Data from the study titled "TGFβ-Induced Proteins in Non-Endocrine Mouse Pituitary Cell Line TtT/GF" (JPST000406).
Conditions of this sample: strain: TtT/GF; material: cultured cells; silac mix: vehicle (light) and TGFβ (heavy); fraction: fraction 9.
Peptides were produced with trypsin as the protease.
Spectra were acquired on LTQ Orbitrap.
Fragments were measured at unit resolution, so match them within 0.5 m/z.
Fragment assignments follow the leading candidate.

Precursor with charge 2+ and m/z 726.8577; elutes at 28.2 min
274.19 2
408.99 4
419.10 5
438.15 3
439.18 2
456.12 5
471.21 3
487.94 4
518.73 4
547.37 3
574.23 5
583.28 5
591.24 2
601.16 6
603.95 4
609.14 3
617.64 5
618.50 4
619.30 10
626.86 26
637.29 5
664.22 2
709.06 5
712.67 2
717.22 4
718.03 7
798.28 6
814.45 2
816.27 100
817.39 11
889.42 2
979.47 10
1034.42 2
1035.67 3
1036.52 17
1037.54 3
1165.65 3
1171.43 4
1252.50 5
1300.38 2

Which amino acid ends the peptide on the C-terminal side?
Lysine, K.

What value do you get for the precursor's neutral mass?
1451.701 Da, where the mass equals 2 times (m/z − 1.00728).

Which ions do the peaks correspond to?
ion	m/z
y3	419.10
y4	547.37
y7	816.27
y8	979.47
y9	1036.52
y9++	518.73
y10	1165.65
y10++	583.28
y11	1252.50
y11++	626.86
b6	637.29
b10	1034.42
b11	1171.43
b12	1300.38
y7-H2O	798.28
b5-H2O	456.12
b6-H2O	619.30
p-H2O++	718.03
y9 iso1	1037.54

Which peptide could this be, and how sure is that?
SLSEGYPTAQHEK(+6) [firm, 99%]

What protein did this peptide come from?
Very long-chain specific acyl-CoA dehydrogenase, mitochondrial (Acadvl, P50544), residues 589 to 601.

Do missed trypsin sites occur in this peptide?
There are none.

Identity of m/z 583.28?
The annotation at m/z 583.28 is y10++, which stands for the last 10 residues (EGYPTAQHEK), charge 2+.